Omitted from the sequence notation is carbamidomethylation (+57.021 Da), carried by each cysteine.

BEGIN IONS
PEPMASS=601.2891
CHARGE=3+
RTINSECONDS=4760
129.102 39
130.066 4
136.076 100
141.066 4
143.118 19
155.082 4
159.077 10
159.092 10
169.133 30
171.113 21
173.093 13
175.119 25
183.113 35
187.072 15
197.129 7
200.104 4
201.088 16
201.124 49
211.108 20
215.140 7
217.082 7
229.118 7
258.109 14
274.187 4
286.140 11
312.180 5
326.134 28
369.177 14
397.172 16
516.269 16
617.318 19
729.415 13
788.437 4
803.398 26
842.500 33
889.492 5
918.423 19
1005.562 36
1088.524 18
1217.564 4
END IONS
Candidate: EVDAVAEGLDWTGFHR
Chance of being right: 99%
PTMs: none; Formula: C80H116N22O26; Theoretical neutral mass: 1800.8431 Da; Error: +1.3 ppm; Matched intensity: 39%; Bond coverage: 9 of 15; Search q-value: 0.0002; Measured neutral mass: 1800.845 Da; Order not fixed by the main ion series: E1-V2, D3-A6, G8-L9, G13-F14
Fragment ions: 159.092 is imm. W; 175.119 is y1; 201.124 is a2; 211.108 is b2-H2O; 229.118 is b2; 258.109 is internal-AEG; 286.140 is internal-VDA; 312.180 is y2; 326.134 is b3-H2O; 397.172 is b4-H2O; 516.269 is y4; 617.318 is y5; 803.398 is y6; 918.423 is y7; 1088.524 is y9; 1217.564 is y10

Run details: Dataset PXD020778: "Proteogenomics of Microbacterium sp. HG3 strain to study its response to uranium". Source species: Microbacterium sp. Conditions of this sample: strain: HG3. The protease used was trypsin. Acquisition was done on Q Exactive HF.